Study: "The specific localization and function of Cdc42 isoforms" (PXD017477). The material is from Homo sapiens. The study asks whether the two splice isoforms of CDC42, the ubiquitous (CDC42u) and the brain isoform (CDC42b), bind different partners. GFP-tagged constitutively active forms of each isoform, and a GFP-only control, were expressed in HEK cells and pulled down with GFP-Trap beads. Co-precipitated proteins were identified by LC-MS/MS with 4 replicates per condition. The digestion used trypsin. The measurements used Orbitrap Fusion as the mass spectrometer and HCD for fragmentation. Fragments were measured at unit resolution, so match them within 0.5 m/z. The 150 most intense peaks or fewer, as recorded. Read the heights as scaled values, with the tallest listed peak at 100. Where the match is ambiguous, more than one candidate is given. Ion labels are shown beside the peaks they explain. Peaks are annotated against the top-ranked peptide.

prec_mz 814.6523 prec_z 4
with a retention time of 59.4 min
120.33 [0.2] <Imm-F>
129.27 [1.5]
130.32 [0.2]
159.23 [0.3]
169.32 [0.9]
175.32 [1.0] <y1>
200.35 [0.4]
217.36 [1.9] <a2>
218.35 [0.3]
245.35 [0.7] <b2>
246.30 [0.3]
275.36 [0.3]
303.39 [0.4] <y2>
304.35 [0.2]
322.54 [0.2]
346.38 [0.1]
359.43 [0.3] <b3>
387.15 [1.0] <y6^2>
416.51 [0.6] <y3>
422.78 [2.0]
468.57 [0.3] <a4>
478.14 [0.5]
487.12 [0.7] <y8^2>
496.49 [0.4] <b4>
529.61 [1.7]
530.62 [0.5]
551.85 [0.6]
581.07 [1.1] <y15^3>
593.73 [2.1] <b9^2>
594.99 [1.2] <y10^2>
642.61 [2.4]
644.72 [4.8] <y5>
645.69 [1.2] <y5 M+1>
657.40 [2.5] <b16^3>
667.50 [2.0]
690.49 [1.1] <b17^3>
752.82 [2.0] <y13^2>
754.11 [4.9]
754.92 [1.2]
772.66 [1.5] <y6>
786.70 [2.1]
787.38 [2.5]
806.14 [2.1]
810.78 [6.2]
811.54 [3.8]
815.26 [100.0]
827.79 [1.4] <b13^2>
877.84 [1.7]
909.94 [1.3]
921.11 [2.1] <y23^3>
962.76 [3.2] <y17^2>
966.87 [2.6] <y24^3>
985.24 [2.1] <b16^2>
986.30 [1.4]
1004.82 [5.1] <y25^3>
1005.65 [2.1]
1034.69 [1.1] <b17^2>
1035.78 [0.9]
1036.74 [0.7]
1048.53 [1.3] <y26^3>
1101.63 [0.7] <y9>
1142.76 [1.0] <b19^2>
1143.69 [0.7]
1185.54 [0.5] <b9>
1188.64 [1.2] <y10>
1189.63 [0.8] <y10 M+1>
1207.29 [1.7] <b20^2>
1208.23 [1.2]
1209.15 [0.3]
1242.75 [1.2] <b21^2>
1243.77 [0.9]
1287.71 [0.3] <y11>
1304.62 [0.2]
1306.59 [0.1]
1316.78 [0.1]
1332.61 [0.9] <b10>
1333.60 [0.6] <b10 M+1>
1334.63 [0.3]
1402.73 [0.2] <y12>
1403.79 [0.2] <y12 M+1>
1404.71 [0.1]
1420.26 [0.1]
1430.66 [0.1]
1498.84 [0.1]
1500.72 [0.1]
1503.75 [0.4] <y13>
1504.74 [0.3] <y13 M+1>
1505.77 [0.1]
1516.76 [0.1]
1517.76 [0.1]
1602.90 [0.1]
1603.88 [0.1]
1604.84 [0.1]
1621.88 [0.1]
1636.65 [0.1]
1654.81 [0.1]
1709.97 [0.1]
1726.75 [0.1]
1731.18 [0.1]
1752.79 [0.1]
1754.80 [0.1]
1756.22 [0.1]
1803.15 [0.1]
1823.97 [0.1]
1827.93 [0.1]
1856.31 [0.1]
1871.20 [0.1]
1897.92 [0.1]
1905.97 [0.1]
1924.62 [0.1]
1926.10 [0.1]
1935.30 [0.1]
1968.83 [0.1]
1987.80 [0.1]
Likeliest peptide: IMNHEERFQFPSHVTDVSEEAKDLIQR
Certainty: 99%
Chemical formula: C141H219N41O46S
Mass error: +0.7 ppm
Matched intensity: 26%
Backbone bonds with an ion: 20 of 26
Order not fixed by the main ion series: E5-Q9, P11-S12, D23-L24